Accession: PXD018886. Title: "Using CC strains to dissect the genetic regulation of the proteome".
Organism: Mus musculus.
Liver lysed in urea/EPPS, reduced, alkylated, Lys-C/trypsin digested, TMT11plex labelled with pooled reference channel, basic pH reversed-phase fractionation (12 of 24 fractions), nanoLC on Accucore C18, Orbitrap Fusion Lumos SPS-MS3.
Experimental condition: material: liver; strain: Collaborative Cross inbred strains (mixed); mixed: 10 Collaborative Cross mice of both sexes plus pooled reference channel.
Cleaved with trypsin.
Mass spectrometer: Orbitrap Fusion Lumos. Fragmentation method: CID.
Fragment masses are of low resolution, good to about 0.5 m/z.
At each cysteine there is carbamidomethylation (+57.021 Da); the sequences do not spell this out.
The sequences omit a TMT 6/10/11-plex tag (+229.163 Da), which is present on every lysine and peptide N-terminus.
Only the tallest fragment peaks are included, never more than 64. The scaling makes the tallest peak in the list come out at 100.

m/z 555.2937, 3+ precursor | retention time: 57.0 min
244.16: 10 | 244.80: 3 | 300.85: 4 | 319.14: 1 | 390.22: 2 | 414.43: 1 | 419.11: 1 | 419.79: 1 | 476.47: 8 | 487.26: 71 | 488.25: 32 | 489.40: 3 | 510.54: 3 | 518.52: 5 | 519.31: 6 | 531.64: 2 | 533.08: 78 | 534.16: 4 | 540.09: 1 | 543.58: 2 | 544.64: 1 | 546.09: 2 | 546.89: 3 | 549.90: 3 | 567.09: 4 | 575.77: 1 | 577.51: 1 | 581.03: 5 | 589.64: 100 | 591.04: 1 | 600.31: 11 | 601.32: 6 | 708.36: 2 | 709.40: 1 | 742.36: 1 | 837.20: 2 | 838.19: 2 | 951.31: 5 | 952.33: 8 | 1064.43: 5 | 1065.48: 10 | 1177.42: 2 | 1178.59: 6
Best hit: EYWENLLPASGR, 0.99
Theoretical neutral mass: 1662.8569 Da
Share of listed intensity explained: 69%
Taxon: Mus musculus
What each peak is: 244.16 y5++, 300.85 y6++, 487.26 y5, 533.08 b6++, 589.64 b7++, 600.31 y6, 601.32 y6 isotope, 951.31 b5, 1064.43 b6, 1177.42 b7